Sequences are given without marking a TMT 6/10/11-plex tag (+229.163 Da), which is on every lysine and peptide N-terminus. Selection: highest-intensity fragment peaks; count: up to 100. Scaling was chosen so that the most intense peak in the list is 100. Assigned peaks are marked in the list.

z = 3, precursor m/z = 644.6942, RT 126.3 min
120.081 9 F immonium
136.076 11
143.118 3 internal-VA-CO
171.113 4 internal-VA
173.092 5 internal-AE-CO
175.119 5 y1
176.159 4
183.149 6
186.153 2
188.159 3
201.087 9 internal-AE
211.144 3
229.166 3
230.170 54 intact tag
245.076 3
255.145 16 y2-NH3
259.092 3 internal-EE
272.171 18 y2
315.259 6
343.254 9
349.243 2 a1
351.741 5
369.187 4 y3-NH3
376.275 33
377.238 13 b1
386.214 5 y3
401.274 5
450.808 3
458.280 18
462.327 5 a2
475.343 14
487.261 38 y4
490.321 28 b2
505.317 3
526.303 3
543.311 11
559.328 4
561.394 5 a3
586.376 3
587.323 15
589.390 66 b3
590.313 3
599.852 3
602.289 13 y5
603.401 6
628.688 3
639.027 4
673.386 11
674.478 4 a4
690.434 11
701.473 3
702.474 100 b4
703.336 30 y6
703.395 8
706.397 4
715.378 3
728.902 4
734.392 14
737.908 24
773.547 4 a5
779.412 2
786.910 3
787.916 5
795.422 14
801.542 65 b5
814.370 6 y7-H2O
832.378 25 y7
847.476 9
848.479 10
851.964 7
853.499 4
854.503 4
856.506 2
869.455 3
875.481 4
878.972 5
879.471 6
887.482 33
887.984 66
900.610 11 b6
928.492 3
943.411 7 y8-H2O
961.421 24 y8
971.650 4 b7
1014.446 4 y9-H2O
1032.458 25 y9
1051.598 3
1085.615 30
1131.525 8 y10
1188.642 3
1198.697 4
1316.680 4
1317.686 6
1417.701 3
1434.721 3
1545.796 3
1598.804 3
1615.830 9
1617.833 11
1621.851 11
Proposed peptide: FIVLVVAEETDTNPR
Posterior probability: 99%
Modifications: only the fixed ones
Molecular formula: C84[13C]4H143N20[15N]O27
Calculated monoisotopic mass: 1931.0567 Da
Protein match: Cadherin-87A (Cad87A, Q9VGG5)
Organism: Drosophila melanogaster
Observed mass: 1931.061 Da

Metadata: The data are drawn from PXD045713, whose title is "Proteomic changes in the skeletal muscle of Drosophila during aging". The sample derives from Drosophila melanogaster. The sample: run type: fraction series; strain: w1118; material: thorax (skeletal muscle), male; mixed conditions: age 1 week and 8 weeks; fraction: 8. The proteins underwent trypsin digestion. Spectra were recorded on Orbitrap Fusion using HCD fragmentation.